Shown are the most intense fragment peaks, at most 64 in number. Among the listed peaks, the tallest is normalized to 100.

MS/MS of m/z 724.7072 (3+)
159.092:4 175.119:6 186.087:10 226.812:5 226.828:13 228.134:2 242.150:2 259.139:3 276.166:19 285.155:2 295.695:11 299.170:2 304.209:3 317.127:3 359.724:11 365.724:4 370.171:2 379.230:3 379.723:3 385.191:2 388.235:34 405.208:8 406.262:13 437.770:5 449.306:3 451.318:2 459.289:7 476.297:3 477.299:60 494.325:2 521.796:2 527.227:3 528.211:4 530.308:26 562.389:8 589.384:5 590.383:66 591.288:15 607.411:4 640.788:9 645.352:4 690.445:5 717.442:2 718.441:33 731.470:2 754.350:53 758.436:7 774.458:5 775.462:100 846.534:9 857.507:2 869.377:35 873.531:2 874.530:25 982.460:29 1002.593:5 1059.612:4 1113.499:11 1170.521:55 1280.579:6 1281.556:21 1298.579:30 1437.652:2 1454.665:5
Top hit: (tmtpro)-TALQGVQGMLDYWETR - high, 99%
Mods: a TMTpro tag on the N-terminus
Bond coverage: 15 of 15
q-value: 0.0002
Taxon: Bdellovibrio bacteriovorus
Precursor neutral mass: 2171.100 Da
Peak labels:
| m/z | ion |
|---|---|
| 159.092 | Imm-W |
| 175.119 | y1 |
| 186.087 | QG internal |
| 228.134 | VQ internal |
| 242.150 | LQ internal |
| 259.139 | y2-NH3 |
| 276.166 | y2 |
| 285.155 | QGV internal |
| 299.170 | LQG internal |
| 317.127 | QGM internal |
| 405.208 | y3 |
| 406.262 | b1 |
| 449.306 | a2 |
| 459.289 | b2-H2O |
| 477.299 | b2 |
| 562.389 | a3 |
| 590.383 | b3 |
| 591.288 | y4 |
| 640.788 | y10-H2O^2+ |
| 690.445 | a4 |
| 718.441 | b4 |
| 754.350 | y5 |
| 758.436 | b5-NH3 |
| 775.462 | b5 |
| 846.534 | a6 |
| 857.507 | b6-NH3 |
| 869.377 | y6 |
| 874.530 | b6 |
| 982.460 | y7 |
| 1002.593 | b7 |
| 1059.612 | b8 |
| 1113.499 | y8 |
| 1170.521 | y9 |
| 1280.579 | y10-H2O |
| 1281.556 | y10-NH3 |
| 1298.579 | y10 |
| 1437.652 | y12-NH3 |
| 1454.665 | y12 |

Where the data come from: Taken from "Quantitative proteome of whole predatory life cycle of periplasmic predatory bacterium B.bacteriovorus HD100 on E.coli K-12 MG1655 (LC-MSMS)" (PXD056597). The specimen is from Bdellovibrio bacteriovorus HD100. The protease used was trypsin. Acquired on Orbitrap Fusion Lumos.